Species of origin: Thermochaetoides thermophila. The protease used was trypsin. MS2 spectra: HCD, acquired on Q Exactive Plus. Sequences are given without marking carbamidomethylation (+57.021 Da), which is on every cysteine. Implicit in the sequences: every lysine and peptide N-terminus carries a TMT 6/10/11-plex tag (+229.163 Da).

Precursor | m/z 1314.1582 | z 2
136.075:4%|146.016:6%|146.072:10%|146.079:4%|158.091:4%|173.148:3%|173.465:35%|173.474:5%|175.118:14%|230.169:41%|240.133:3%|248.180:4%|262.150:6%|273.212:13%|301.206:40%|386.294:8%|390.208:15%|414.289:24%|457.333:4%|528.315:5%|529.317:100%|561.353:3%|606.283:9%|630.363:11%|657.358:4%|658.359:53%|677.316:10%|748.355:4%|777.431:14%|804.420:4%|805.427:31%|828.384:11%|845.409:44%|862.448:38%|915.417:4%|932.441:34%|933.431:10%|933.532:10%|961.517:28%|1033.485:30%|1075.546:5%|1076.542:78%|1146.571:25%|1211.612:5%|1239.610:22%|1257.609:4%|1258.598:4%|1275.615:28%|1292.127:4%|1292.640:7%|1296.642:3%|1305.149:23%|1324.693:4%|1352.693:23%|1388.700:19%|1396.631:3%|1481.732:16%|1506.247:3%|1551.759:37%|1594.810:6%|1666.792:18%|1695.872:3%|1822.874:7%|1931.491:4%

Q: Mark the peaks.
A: 175.118: y1, 262.150: y2, 390.208: y3, 606.283: y5, 677.316: y6, 748.355: y7, 845.409: y8, 932.441: y9, 1033.485: y10, 1146.571: y11, 1275.615: y12, 1388.700: y13, 1551.759: y14, 1666.792: y15, 1822.874: y17, 301.206: b1, 414.289: b2, 529.317: b3, 658.359: b4, 805.427: b5, 862.448: b6, 961.517: b7, 1076.542: b8, 1239.610: b9, 1352.693: b10, 1481.732: b11, 1594.810: b12, 1695.872: b13, 158.091: y1-NH3, 828.384: y8-NH3, 915.417: y9-NH3, 1257.609: y12-H2O, 1258.598: y12-NH3, 273.212: a1, 386.294: a2, 630.363: a4, 777.431: a5, 1211.612: a9, 1324.693: a10, 1305.149: precursor-H2O^2+, 240.133: internal PAA, 136.075: Y immonium, 230.169: tag ion

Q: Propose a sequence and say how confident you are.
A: ALDEFGVDYIELTSPAASEQSR (99%)

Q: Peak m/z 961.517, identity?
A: At m/z 961.517: b7, corresponding to the first 7 residues (ALDEFGV), charge 1+.

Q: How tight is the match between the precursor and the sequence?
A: The calculated m/z equals 1314.1555; accordingly, the error equals +2.0 ppm.

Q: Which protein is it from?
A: homocitrate synthase (CTHT_0044760, G0S969, Chaetomium thermophilum), residues 68 to 89.